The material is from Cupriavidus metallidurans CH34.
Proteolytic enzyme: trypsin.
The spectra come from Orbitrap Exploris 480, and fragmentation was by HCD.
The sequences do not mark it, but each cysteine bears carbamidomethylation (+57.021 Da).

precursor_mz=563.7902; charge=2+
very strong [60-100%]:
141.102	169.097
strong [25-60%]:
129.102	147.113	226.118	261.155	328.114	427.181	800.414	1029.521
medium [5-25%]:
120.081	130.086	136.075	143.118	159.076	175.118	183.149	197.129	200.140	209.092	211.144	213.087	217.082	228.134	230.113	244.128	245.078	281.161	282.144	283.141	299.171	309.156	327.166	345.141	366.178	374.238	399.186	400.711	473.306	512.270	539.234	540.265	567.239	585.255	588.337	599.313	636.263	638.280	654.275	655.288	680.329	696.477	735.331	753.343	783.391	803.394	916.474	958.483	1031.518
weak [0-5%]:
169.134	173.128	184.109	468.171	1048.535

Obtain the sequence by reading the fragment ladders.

The neutral mass of the precursor (m/z 563.7902, 2+) is 1125.566 Da.

y series, C-terminal residue first, counted from water plus a proton (19.018):
y1 147.113: +128.095 = K
y2 261.155: +114.042 = N
y3 374.238: +113.083 = L/I
y4 473.306: +99.068 = V
y5 588.337: +115.031 = D
y7 800.414: +212.077 = perhaps D + P (order unknown)
y9 958.483: +158.069 = perhaps A + S, or G + T (order unknown)
y10 1029.521: +71.038 = A
Subtracting the last y ion from MH+: 97.05 = P

b series, read from the N-terminus, starting from a proton (1.007):
b2 169.097: +168.090 = perhaps A + P (order unknown)
b3 226.118: +57.021 = G
b4 327.166: +101.048 = T
b? 654.275: +327.109 = residues left unassigned
b? 753.343: +99.068 = V
Gap from the last b ion to MH+ - H2O: 355.22 = residues left unassigned

Together the steps give PAGT<212.077>DVLNK, with each open stretch written as its mass. L is written for L/I.

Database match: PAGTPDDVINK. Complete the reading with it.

212.077 Da is PD, whose residues add up to 212.080.
The whole peptide comes to 1125.567 Da, against 1125.566 measured.

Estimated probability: 0.99
Identified fragments: 141.102 = a2 | 169.097 = b2 | 800.414 = y7 | 226.118 = b3 | 261.155 = y2 | 129.102 = y1-H2O | 427.181 = int. PDDV | 328.114 = int. PDD | 1029.521 = y10 | 147.113 = y1 | 374.238 = y3 | 327.166 = b4 | 958.483 = y9 | 309.156 = b4-H2O | 540.265 = int. PDDVI | 654.275 = b7 | 130.086 = y1-NH3 | 244.128 = y2-NH3 | 299.171 = a4 | 473.306 = y4 | 735.331 = b8-H2O | 588.337 = y5 | 636.263 = b7-H2O | 753.343 = b8 | 213.087 = int. PD | 400.711 = y7 2+ | 230.113 = int. AGT | 228.134 = int. IN | 159.076 = int. GT | 200.140 = int. IN-CO | 783.391 = y7-NH3